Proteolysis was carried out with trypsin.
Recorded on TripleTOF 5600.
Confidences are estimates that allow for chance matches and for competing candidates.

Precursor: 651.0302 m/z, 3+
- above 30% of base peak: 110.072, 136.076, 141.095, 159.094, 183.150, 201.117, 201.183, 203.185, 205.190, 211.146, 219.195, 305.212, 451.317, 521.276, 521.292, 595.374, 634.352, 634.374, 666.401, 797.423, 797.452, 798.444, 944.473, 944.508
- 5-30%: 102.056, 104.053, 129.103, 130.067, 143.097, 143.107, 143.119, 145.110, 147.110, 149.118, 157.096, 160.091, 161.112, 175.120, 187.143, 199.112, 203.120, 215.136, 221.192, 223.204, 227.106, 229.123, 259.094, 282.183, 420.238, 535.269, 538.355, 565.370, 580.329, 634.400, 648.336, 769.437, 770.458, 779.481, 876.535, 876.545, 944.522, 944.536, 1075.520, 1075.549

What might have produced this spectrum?
[iTRAQ8plex]-TDLYFMPLAGSK[iTRAQ8plex] (very high, 99%)

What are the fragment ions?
{"imm M": 104.053, "imm Y": 136.076, "int PLA": 282.183, "tag ion": 305.212, "y1": 451.317, "b2": 521.292, "y2": 538.355, "y3": 595.374, "b3": 634.374, "y4": 666.401, "a4": 769.437, "y5": 779.481, "b4": 797.423, "y6": 876.545, "b5": 944.508, "b6": 1075.549}

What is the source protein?
Arginine-glutamic acid dipeptide repeats (RERE, A0ABI8AGI2), residues 1127 to 1138.

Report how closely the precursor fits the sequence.
By calculation the m/z is 651.0321, which means an error of -3.0 ppm.

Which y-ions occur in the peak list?
y1, y2, y3, y4, y5 and y6.

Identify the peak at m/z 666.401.
The peak at m/z 666.401 is the ion y4, which here means the last 4 residues (AGSK), charge 1+.